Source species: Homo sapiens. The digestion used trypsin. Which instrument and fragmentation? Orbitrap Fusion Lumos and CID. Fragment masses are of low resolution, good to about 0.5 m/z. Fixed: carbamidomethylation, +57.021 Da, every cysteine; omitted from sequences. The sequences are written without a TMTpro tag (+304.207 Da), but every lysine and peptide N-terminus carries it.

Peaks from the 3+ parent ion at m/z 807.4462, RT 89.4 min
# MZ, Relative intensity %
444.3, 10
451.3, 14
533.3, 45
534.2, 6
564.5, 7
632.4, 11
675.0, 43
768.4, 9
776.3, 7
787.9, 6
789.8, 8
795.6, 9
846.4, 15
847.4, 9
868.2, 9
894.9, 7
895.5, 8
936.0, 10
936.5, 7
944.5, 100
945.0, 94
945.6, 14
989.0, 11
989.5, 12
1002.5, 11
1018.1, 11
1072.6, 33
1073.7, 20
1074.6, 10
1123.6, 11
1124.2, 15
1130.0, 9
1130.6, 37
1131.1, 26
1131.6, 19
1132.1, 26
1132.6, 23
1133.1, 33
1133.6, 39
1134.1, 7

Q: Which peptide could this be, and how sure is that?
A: IDVPANRYDLLCLEGLVR
Probability: 99%

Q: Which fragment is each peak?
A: 444.3: y4, 533.3: b2, 534.2: b2 M+1, 632.4: b3, 675.0: b9^2+, 787.9: b11^2+, 846.4: y7, 847.4: y7 M+1, 868.2: b12^2+, 894.9: y15^2+, 944.5: y16^2+, 989.5: b14^2+, 1002.5: y17^2+, 1072.6: y9, 1073.7: y9 M+1, 1123.6: b17^2+

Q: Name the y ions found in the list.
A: y4, y7, y9, y15, y16 and y17.

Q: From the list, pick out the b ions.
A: b2, b3, b9, b11, b12, b14 and b17.

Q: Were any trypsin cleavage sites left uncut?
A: Missed cleavages: 1; C-terminal to R7.